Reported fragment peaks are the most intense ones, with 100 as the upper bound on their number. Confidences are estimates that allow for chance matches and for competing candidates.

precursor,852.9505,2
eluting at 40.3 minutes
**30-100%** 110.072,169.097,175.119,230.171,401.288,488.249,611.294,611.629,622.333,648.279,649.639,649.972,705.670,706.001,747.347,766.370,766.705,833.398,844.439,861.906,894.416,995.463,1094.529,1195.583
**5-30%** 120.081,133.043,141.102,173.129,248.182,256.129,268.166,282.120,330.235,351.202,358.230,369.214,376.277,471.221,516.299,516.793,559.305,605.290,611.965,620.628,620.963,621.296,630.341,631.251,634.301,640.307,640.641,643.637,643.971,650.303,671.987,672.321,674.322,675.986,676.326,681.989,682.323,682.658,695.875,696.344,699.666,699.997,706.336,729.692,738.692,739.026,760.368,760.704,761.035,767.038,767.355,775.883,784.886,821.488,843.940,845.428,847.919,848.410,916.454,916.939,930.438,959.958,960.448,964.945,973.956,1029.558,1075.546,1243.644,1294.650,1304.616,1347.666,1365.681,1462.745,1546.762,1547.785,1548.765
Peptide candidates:
  [TMT6plex]-QSNASQALC[Carbamidomethyl]DIIR (90%)
Calculated monoisotopic mass: 1703.8828 Da
Matched intensity: 17%
Backbone bonds with an ion: 8 of 12
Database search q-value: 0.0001
Protein's organism: Rattus norvegicus
Observed mass: 1703.886 Da
Ions assigned: 230.17 = tag ion | 175.12 = y1 | 844.44 = prec-17(2+) | 401.29 = y3 | 358.23 = b1 | 916.45 = b7 | 1304.62 = b10 | 1347.67 = y12 | 845.43 = b6 | 843.94 = prec-18(2+) | 330.24 = a1 | 559.31 = b3 | 1029.56 = b8 | 1075.55 = y9 | 630.34 = b4 | 133.04 = Imm-C(cam)

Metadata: The sample analysed here came from Rattus norvegicus. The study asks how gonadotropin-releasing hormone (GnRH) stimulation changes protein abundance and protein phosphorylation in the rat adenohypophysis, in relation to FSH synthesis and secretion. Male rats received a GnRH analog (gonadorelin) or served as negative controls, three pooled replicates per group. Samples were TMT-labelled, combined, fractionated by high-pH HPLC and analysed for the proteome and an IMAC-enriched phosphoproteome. Experimental condition: material: adenohypophysis; multiplexed conditions: negative control and GnRH (gonadorelin) treated. Proteins were cut into peptides with trypsin. The fragmentation method was HCD, and the measurements were made on Q Exactive HF.